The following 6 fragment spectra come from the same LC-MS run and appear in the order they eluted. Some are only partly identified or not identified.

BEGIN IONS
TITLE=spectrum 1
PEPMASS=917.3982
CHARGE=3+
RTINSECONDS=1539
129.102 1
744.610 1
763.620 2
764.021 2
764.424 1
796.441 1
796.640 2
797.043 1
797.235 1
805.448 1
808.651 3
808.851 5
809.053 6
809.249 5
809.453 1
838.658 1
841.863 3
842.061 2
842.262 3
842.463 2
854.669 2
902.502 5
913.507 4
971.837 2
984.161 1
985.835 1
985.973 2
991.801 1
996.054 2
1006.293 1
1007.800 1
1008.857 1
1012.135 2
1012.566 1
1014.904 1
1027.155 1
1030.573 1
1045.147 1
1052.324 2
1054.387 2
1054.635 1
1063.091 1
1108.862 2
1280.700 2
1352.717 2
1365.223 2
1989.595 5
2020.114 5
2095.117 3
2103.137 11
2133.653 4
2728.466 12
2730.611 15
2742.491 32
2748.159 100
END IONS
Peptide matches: unknown
Measured neutral mass: 2749.173 Da

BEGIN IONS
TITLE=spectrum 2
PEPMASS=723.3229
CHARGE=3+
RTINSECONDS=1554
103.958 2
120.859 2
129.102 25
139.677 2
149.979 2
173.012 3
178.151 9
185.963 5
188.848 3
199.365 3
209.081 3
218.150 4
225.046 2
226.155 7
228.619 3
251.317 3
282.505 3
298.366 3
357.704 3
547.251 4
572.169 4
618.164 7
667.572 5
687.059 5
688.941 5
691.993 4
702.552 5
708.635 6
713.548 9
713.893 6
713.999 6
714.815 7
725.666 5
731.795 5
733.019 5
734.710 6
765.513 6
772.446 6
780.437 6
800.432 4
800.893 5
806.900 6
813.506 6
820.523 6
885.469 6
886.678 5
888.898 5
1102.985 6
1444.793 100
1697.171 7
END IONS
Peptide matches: no peptide assigned
Measured neutral mass: 2166.947 Da

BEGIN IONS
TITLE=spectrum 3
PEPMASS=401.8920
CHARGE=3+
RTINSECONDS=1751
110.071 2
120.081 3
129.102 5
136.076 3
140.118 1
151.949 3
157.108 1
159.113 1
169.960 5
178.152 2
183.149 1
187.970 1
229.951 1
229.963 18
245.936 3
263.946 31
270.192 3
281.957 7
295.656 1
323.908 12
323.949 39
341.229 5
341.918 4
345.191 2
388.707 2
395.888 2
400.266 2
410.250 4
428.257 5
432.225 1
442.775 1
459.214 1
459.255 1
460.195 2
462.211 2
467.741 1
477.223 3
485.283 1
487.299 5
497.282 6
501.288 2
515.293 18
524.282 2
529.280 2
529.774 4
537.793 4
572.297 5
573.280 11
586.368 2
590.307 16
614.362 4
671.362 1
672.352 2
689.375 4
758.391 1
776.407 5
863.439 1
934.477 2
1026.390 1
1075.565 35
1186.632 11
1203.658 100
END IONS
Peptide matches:
* RIASSQLTGLGT (prob. 80%)
Measured neutral mass: 1202.654 Da
Matched peaks:
270.192,b2
341.229,b3
395.888,parent-18^3+
400.266,a4
410.250,b4-18
428.257,b4
497.282,b5-18
515.293,b5
671.362,y7-18
672.352,y7-17
689.375,y7
758.391,y8-18
776.407,y8
863.439,y9
934.477,y10
1203.658,parent

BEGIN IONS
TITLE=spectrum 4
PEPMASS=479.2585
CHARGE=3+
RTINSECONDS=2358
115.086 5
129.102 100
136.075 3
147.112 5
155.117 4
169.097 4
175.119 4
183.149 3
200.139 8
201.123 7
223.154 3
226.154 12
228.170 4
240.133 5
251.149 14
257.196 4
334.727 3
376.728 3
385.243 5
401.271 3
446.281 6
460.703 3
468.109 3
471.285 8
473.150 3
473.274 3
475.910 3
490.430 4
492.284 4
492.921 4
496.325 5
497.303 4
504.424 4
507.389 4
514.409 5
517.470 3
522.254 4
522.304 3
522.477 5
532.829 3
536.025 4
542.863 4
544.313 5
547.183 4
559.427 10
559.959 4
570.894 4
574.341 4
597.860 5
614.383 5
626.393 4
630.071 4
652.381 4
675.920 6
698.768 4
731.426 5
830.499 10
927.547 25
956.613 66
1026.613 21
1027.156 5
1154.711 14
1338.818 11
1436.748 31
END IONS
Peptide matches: no peptide assigned
Measured neutral mass: 1434.754 Da

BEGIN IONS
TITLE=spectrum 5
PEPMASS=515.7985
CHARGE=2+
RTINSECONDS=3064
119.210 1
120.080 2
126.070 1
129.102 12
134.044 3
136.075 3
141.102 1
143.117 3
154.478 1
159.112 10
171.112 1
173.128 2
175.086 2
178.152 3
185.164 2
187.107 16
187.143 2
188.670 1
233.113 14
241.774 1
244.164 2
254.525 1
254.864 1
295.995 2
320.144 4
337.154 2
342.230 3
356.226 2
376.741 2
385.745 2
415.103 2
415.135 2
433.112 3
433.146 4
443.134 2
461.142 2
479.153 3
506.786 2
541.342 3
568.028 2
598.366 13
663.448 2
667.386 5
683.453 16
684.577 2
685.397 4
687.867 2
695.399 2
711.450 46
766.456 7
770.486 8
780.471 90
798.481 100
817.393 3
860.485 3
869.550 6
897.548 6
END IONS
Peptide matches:
* VARTIGISVD (prob. 95%)
Modified residues: none
Formula: C44H79N13O15
Monoisotopic mass: 1029.5819 Da
Share of listed intensity explained: 78%
Protein match: Large ribosomal subunit protein eL13 (RPL13, P26373)
Taxon: Homo sapiens
Measured neutral mass: 1029.582 Da
Matched peaks:
134.044,y1
143.117,a2
159.112,SV-28 internal
171.112,b2
187.107,SV internal
233.113,y2
320.144,y3
356.226,b7^2+
506.786,parent-18^2+
541.342,b5
598.366,b6
683.453,a7
711.450,b7
770.486,a8
780.471,b8-18
798.481,b8
860.485,y8
869.550,a9
897.548,b9

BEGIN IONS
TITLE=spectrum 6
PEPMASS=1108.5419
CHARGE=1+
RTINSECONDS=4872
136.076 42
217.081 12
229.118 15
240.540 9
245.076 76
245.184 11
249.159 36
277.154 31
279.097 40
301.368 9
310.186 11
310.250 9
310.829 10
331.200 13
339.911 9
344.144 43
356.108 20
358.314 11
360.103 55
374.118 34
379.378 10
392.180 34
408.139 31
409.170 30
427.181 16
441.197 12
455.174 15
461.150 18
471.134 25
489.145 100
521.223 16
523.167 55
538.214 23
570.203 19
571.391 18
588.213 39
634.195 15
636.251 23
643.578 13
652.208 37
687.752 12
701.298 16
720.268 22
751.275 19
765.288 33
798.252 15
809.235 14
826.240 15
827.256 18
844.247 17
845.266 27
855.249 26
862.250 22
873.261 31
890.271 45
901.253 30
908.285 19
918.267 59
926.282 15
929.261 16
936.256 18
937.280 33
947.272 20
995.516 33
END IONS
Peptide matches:
* IYDEDEVLL (prob. 90%)
Modified residues: none
Formula: C50H77N9O19
Monoisotopic mass: 1107.5336 Da
Share of listed intensity explained: 14%
Measured neutral mass: 1107.535 Da
Matched peaks:
136.076,Imm-Y
245.184,y2
249.159,a2
277.154,b2
392.180,b3
521.223,b4
636.251,b5
765.288,b6

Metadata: In terms of species, the sample is from Homo sapiens. Detergent lysis, W6/32 anti-HLA class I immunoprecipitation, acid elution, reversed-phase prefractionation pooled into two fractions (odd/even), nano-UPLC-MS/MS on Orbitrap Fusion Lumos, unspecific cleavage, label-free. Keep in mind that nobody digested this sample with a protease before measuring it. MS used: Orbitrap Fusion Lumos.